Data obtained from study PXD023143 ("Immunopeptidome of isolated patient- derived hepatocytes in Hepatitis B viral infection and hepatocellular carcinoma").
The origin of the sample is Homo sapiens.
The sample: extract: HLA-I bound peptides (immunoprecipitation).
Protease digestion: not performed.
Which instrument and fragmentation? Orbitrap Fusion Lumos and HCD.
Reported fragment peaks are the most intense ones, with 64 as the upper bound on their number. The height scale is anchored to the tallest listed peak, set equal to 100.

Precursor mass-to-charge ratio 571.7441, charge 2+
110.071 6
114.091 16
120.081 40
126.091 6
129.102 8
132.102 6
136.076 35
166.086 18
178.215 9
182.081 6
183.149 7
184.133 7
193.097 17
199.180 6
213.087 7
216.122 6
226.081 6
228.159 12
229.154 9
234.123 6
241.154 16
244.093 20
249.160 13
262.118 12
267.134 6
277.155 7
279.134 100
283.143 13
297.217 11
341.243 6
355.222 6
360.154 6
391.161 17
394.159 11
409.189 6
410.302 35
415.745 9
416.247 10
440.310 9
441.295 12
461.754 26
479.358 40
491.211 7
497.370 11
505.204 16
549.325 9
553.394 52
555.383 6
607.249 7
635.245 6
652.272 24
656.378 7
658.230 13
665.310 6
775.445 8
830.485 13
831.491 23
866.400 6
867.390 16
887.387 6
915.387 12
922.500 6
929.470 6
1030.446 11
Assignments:
* 182.081 = y1 +Y
* 279.134 = y2 +P
* 394.159 = y3 +D
* 491.211 = y4 +P
* 244.093 = b2 +NE
* 391.161 = b3 +F
* 505.204 = b4 +N
* 652.272 = b5 +F
* 226.081 = b2-18
* 635.245 = b5-17
* 360.154 = internal-FPD
* 409.189 = internal-FNF
* 120.081 = imm(F)
* 136.076 = imm(Y)
Likeliest peptide: NEFNFPDPY
ID confidence: 99%
Mods: none; Molecular formula: C54H67N11O17; Calculated mass: 1141.4716 Da; Mass error: +1.8 ppm; Explained intensity: 34%; Order not shown by the fragments: N1-E2